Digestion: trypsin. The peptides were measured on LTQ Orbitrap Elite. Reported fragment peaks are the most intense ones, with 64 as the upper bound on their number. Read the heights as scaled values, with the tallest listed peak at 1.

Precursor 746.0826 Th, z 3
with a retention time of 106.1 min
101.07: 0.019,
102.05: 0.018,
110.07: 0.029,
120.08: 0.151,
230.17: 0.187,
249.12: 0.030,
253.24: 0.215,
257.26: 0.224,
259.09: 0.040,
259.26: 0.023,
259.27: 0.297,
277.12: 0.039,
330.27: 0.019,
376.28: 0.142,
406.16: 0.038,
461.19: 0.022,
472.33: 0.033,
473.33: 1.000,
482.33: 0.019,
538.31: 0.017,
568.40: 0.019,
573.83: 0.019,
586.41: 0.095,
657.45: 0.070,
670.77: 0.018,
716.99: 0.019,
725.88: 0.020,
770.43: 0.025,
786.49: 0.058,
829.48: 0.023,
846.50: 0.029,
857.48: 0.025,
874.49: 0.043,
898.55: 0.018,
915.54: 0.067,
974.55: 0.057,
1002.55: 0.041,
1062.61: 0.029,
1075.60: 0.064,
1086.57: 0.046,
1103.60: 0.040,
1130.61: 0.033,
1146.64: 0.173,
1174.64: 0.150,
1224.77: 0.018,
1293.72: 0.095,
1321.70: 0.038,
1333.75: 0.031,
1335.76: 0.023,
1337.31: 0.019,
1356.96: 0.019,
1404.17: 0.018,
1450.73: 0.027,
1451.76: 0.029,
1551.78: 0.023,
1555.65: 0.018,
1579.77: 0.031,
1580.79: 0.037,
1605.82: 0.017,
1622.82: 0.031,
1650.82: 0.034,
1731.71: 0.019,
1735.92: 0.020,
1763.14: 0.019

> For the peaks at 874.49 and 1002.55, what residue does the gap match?
Taking the difference yields 128.06, in agreement with glutamine (Q), residue mass 128.06.

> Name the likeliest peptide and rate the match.
1. [TMT6plex]-RLSSGGSQTAFEEAIPK[TMT6plex] | confident

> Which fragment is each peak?
y1 (376.28) | y2 (473.33) | y3 (586.41) | y4 (657.45) | y5 (786.49) | y6 (915.54) | y7 (1062.61) | b7 (874.49) | b8 (1002.55) | b9 (1103.60) | b10 (1174.64) | b11 (1321.70) | b12++ (725.88) | b13 (1579.77) | b14 (1650.82) | y3-H2O (568.40) | b2-NH3 (482.33) | b6-NH3 (770.43) | b7-NH3 (857.48) | b9-NH3 (1086.57) | a7 (846.50) | a8 (974.55) | a9 (1075.60) | a10 (1146.64) | a11 (1293.72) | int(FE-CO) (249.12) | int(EE) (259.09) | int(FE) (277.12) | int(FEE) (406.16) | Imm-Q (101.07) | Imm-E (102.05) | Imm-F (120.08) | intact tag (230.17)